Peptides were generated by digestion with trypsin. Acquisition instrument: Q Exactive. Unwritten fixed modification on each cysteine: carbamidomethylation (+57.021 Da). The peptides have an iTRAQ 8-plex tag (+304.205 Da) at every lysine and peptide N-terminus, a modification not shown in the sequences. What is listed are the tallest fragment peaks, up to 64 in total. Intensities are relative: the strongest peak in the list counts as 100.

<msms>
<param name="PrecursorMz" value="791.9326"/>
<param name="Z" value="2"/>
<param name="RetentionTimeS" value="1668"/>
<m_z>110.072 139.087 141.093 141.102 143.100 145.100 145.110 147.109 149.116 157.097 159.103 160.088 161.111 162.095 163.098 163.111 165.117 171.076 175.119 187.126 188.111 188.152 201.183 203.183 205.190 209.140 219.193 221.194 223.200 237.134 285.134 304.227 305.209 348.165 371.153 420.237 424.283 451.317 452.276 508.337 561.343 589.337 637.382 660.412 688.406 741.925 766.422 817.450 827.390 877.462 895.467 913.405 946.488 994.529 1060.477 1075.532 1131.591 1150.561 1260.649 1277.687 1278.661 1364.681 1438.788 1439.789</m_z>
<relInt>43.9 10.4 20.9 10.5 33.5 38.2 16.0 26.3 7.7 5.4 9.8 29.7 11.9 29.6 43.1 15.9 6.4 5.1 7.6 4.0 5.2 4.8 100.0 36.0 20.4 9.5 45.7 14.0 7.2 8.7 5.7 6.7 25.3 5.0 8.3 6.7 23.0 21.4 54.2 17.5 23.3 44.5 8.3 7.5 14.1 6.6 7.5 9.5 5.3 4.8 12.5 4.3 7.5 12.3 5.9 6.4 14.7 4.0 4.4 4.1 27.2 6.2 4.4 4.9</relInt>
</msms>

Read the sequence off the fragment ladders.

The precursor's neutral mass is 1581.851 Da, given m/z 791.9326 and charge 2+.

Here is the y series, read from the C-terminus and starting from water plus a proton (19.018):
y1 451.317: +432.299 = K(+304.21)
y2 508.337: +57.020 = G
y3 637.382: +129.045 = E
y4 766.422: +129.040 = E
y5 895.467: +129.045 = E
y6 994.529: +99.062 = V
y7 1131.591: +137.062 = H
From the last y ion up to MH+: 451.27 = F with the terminal +304.21

b-ion series, N-terminus onward, starting at 1.007 (a proton):
b1 452.276: +451.269 = F with the terminal +304.21
b2 589.337: +137.061 = H
b3 688.406: +99.069 = V
b4 817.450: +129.044 = E
b5 946.488: +129.038 = E
b6 1075.532: +129.044 = E
(MH+ - H2O) less the final b ion: 489.32 = possibly G + K(+304.21) (order not shown)

Sequence matched: FHVEEEGK (theoretical mass 1581.861 Da).

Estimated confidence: 99%
Peak assignments:
m/z 110.072: imm H
m/z 305.209: whole tag
m/z 424.283: a1
m/z 451.317: y1
m/z 452.276: b1
m/z 508.337: y2
m/z 561.343: a2
m/z 589.337: b2
m/z 637.382: y3
m/z 660.412: a3
m/z 688.406: b3
m/z 766.422: y4
m/z 817.450: b4
m/z 877.462: y5-H2O
m/z 895.467: y5
m/z 946.488: b5
m/z 994.529: y6
m/z 1075.532: b6
m/z 1131.591: y7